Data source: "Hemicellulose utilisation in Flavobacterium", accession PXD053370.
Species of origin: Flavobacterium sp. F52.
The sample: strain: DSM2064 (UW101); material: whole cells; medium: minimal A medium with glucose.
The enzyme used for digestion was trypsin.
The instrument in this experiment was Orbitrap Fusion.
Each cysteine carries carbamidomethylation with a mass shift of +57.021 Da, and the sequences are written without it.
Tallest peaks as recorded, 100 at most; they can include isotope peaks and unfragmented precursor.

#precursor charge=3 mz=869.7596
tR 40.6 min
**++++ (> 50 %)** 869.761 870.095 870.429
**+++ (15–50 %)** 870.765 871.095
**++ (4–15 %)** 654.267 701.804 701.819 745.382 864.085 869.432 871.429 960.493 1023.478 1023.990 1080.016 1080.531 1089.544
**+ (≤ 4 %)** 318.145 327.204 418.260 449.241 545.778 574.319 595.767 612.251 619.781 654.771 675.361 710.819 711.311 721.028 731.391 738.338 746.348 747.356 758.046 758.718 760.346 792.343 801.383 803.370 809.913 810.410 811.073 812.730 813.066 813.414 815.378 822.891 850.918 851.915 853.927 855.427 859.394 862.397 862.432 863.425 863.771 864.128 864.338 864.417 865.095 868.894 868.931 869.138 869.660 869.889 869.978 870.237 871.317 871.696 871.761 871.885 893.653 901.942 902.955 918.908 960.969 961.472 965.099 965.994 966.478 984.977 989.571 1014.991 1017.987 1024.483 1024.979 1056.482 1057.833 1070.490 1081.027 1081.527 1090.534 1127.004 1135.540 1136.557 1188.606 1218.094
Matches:
* ATYLIDETGKIFHESVN(+0.98)DMPLGR 98%
Modifications: deamidation on N17; Chemical formula: C115H179N29O38S; Theoretical neutral mass: 2606.2687 Da; Bonds covered: 10 of 22; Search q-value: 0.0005; Neutral mass: 2606.257 Da; Stretches of unproven order: A1-T2, D6-T8, G9-I11, F12-H13, S15-V16, N17-D18, M19-R23
Ion assignments: 318.145 is b(3)-H2O, 449.241 is b(4), 619.781 is y(11)-NH3++, 701.819 is y(12)++, 745.382 is b(13)++, 758.046 is y(20)+++, 801.383 is b(14)-NH3++, 803.370 is y(7), 809.913 is b(14)++, 810.410 is b(14)++ isotope, 813.414 is y(14)-H2O++, 850.918 is y(15)++, 863.771 is precursor-H2O+++, 864.085 is precursor-NH3+++, 864.417 is precursor-NH3+++ isotope, 869.761 is precursor+++, 870.095 is precursor+++ isotope, 870.429 is precursor+++ 2nd isotope, 870.765 is precursor+++ 3rd isotope, 1017.987 is b(18)++, 1023.478 is y(18)++, 1080.016 is y(19)++, 1136.557 is y(20)++, 1188.606 is b(11)-NH3, 1218.094 is y(21)++